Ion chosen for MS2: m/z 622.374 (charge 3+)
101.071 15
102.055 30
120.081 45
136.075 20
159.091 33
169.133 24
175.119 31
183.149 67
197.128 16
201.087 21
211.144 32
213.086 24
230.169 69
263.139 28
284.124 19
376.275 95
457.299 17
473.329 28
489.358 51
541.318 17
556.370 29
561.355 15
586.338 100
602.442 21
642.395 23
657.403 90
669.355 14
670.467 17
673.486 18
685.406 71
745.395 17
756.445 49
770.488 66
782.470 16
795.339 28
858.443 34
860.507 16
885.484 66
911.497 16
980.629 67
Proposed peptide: (tmt)-GVAEVAEPILGQIIAR
Certainty: 99%
Alternatives: n/a
Mods: a TMT 6/10/11-plex tag on the N-terminus
Elemental formula: C81[13C]4H146N21[15N]O24
Species: Qipengyuania flava
Order not shown by the fragments: G1-A3, P8-I9, G11-A15
Peak labels:
101.071 15 immonium Q
102.055 30 immonium E
120.081 45 unknown
136.075 20 unknown
159.091 33 unknown
169.133 24 unknown
175.119 31 y1
183.149 67 unknown
197.128 16 unknown
201.087 21 unknown
211.144 32 unknown
213.086 24 unknown
230.169 69 tag ion
263.139 28 unknown
284.124 19 unknown
376.275 95 unknown
457.299 17 b3
473.329 28 unknown
489.358 51 unknown
541.318 17 unknown
556.370 29 unknown
561.355 15 unknown
586.338 100 b4
602.442 21 unknown
642.395 23 unknown
657.403 90 y6
669.355 14 unknown
670.467 17 unknown
673.486 18 unknown
685.406 71 b5
745.395 17 unknown
756.445 49 b6
770.488 66 y7
782.470 16 unknown
795.339 28 unknown
858.443 34 unknown
860.507 16 unknown
885.484 66 b7
911.497 16 unknown
980.629 67 y9

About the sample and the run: Species sampled: Qipengyuania flava. The study asks how the cold-seep bacterium Erythrobacter flavus 21-3, which lacks the Sox complex, oxidises thiosulfate and makes zero-valent sulfur. TMT proteomics compared cells grown in 2216E medium with or without 40 mM thiosulfate, harvested at 18 h and 36 h, in three biological replicates. Candidate genes were then tested with knockout mutants. Sample details: strain: 21-3; genome: CP032228; material: cells; genotype: wild type; medium: 2216E marine broth in artificial seawater. Peptides were produced with trypsin as the protease. Spectra from Q Exactive Plus, fragmentation method HCD.